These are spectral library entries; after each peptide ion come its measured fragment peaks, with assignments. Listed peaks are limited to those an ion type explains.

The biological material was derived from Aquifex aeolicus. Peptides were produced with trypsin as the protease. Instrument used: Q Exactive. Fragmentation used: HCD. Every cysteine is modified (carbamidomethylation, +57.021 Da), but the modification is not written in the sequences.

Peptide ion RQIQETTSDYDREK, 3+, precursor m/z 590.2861
- 398.2545; 73% b3
- 420.2245; 33% b7-H2O(2+)
- 526.3109; 90% b4
- 655.3517; 100% b5
- 710.3469; 69% y5
- 756.3978; 42% b6
- 825.3870; 68% y6
- 912.4111; 94% y7
- 1013.4468; 62% y8
Assignment confidence: 0.99